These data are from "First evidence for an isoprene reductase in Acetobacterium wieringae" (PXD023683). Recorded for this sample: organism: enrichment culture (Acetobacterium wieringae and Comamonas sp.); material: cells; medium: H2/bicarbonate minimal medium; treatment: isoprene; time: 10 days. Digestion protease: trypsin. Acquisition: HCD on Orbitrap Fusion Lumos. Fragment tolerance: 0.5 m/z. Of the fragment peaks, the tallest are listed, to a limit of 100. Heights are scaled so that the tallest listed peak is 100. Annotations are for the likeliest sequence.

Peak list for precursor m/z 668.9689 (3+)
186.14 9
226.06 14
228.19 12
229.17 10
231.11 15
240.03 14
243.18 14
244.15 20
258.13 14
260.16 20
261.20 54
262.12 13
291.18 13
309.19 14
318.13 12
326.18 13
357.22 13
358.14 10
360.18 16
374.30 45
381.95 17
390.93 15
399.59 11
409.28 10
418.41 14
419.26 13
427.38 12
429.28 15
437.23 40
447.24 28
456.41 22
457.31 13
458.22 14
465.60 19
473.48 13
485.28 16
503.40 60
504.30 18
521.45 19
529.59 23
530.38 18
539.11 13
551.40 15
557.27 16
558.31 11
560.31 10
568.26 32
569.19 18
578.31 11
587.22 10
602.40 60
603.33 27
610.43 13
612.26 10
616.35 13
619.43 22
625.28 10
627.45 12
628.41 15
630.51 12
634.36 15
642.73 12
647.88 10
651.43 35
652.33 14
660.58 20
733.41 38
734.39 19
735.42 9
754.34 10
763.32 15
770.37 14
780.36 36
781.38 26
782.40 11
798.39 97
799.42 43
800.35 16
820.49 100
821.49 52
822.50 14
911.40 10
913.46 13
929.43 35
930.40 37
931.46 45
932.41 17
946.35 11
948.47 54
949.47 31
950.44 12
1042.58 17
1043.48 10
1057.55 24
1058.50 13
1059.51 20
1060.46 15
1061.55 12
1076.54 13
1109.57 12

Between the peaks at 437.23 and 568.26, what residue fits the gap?
With a residue mass of 131.04, methionine (M) matches the gap of 131.03.

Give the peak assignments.
261.20 = y2; 374.30 = y3; 503.40 = y4; 602.40 = y5; 733.41 = y6; 820.49 = y7; 948.47 = y8; 1076.54 = y9; 539.11 = y9^2; 309.19 = b3; 437.23 = b4; 568.26 = b5; 798.39 = b7; 929.43 = b8; 1057.55 = b9; 243.18 = y2-H2O; 244.15 = y2-NH3; 357.22 = y3-NH3; 485.28 = y4-H2O; 291.18 = b3-H2O; 780.36 = b7-H2O; 911.40 = b8-H2O; 409.28 = a4; 504.30 = y4 M+1; 603.33 = y5 M+1; 734.39 = y6 M+1; 799.42 = b7 M+1; 821.49 = y7 M+1; 949.47 = y8 M+1; 1058.50 = b9 M+1

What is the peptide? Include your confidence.
  GNHQMTEMQQSMVEINK, probability 0.99

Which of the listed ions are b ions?
b3, b4, b5, b7, b8 and b9.

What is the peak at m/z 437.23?
The peak at m/z 437.23 comes from b4, that is, the first 4 residues (GNHQ), charge 1+.

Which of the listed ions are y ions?
y2, y3, y4, y5, y6, y7, y8 and y9.

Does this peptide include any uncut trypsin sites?
The peptide contains none.